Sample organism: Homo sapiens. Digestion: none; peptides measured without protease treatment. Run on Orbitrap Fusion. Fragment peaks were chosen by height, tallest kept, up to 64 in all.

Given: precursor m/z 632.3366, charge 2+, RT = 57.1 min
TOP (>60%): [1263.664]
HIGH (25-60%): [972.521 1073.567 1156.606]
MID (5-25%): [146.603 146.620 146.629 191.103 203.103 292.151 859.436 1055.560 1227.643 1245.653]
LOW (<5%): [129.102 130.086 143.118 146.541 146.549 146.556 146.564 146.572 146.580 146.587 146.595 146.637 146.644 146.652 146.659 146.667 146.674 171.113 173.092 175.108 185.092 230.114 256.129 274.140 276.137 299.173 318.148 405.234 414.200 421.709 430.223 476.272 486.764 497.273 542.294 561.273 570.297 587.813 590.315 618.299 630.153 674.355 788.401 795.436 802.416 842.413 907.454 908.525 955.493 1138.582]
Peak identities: y2+ +TA 191.103, y3+ +T 292.151, y4+ +I 405.234, y5+ +A 476.272, y6+ +N 590.315, b2+ +GL 171.113, b3+ +M[Oxidation] 318.148, b5+ +KD 561.273, b6+ +L 674.355, b7+ +N 788.401, b8+ +A 859.436, b8++ 430.223, b9+ +I 972.521, b9++ 486.764, b10+ +T 1073.567, b11++ +T 587.813, y2-H2O+ 173.092, y3-H2O+ 274.140, b5-CH4SO+ 497.273, b8-CH4SO+ 795.436, b8-NH3+ 842.413, b8-NH3++ 421.709, b9-CH4SO+ 908.525, b9-NH3+ 955.493, b10-H2O+ 1055.560, b11-H2O+ 1156.606, a2+ 143.118, precursor+ 1263.664, internal TT-CO 175.108, internal TT-H2O 185.092, internal TT 203.103, internal M[Oxidation]K 276.137, internal LNA 299.173, internal DLNA 414.200
Candidates:
* GLM[Oxidation]KDLNAITTA - confident, 99%
PTMs: oxidation on M3
Theoretical neutral mass: 1262.6540 Da
Cleavages seen: 9 of 11
Taxon: Homo sapiens
Neutral mass: 1262.659 Da
Residues the ladder does not order: G1-L2, K4-D5